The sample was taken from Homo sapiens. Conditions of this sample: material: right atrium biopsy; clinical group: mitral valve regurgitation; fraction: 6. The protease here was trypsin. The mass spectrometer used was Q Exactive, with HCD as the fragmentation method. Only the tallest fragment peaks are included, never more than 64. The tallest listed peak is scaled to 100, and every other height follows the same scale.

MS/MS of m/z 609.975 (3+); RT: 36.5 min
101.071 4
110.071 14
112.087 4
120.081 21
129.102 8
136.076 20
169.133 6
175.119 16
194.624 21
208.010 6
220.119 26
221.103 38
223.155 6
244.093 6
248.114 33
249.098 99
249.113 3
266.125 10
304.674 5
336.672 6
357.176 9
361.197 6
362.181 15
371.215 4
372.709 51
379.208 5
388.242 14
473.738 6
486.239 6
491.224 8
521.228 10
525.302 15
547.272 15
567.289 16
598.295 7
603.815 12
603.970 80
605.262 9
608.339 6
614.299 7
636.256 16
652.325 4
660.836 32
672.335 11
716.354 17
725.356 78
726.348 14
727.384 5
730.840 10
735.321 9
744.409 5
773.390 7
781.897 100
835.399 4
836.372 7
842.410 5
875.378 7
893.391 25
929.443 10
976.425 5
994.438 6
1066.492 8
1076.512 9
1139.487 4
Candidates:
1) QHIENLFSDLQDGRR	0.99
Mods: none; Formula: C77H122N26O26; Calculated mass: 1826.9024 Da; Explained intensity: 73%; Organism: Homo sapiens; Residues whose order the peaks leave open: S8-D9, L10-D12, G13-R14
Interpreted peaks: 101.071 -> a1, 110.071 -> imm H, 112.087 -> imm R-NH3, 120.081 -> imm F, 175.119 -> y1, 194.624 -> y3²⁺, 244.093 -> internal-EN, 248.114 -> b2-H2O, 249.098 -> b2-NH3, 266.125 -> b2, 357.176 -> internal-IEN, 361.197 -> b3-H2O, 362.181 -> b3-NH3, 371.215 -> y3-NH3, 372.709 -> y6²⁺, 379.208 -> b3, 388.242 -> y3, 473.738 -> y8²⁺, 486.239 -> y4-NH3, 491.224 -> b4-NH3, 547.272 -> y9²⁺, 567.289 -> y14³⁺, 603.815 -> y10²⁺, 603.970 -> prec-H2O³⁺, 605.262 -> b5-NH3, 614.299 -> y5-NH3, 652.325 -> y11-NH3²⁺, 660.836 -> y11²⁺, 716.354 -> y12-H2O²⁺, 725.356 -> y12²⁺, 727.384 -> y6-NH3, 744.409 -> y6, 773.390 -> y13-NH3²⁺, 781.897 -> y13²⁺, 842.410 -> y7-NH3, 929.443 -> y8-NH3, 1066.492 -> b9-H2O, 1076.512 -> y9-NH3